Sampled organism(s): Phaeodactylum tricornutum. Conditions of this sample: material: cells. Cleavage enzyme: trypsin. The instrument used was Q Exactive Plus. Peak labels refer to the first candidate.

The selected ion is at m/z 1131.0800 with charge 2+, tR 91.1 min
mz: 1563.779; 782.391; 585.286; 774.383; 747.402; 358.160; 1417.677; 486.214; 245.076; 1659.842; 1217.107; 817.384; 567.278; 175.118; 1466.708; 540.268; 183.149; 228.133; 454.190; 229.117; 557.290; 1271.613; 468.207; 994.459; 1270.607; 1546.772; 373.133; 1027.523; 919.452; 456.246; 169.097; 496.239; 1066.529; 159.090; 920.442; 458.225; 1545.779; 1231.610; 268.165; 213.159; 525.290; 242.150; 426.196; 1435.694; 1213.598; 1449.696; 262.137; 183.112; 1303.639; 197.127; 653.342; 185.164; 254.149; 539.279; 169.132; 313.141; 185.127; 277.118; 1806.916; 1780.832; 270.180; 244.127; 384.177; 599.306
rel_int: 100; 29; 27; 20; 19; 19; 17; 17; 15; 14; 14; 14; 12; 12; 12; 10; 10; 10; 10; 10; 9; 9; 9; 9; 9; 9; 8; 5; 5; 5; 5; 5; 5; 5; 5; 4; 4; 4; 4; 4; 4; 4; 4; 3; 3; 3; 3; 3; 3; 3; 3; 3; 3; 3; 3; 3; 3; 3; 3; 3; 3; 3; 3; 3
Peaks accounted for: 1563.779: y(14)+ | 782.391: y(14)++ | 585.286: b(6)+ | 747.402: y(7)+ | 358.160: b(3)+ | 245.076: b(2)+ | 1659.842: y(15)-NH3+ | 567.278: b(6)-H2O+ | 1466.708: y(13)+ | 228.133: int. VGA | 229.117: int. DL | 557.290: a(6)+ | 1271.613: y(11)+ M+1 | 1270.607: y(11)+ | 1546.772: y(14)-NH3+ | 919.452: y(8)+ | 496.239: b(5)-H2O+ | 1066.529: y(9)+ | 1545.779: y(14)-H2O+ | 268.165: int. PLG | 213.159: int. LV | 242.150: int. GAI | 1213.598: y(10)+ | 1449.696: y(13)-NH3+ | 262.137: y(2)+ | 197.127: int. PV | 185.164: int. LV-CO | 254.149: int. PVG | 169.132: int. PV-CO | 185.127: int. AI | 270.180: int. LVG | 244.127: y(2)-H2O+
Proposed sequence: EDLVGAIPPVGFFD[Carbamidomethyl]PLGFADK
ID confidence: probable, 90%
PTMs: carbamidomethylation on D14
Calculated monoisotopic mass: 2260.1416 Da
Mass error: +1.7 ppm
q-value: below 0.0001
From protein: Uncharacterized protein (PTTT1_LOCUS39300, A0A8J9SEX7)
Protein positions: 2-22
Species: Phaeodactylum tricornutum
Order not shown by the fragments: E1-D2, V4-A6, P9-V10, P15-A19, D20-K21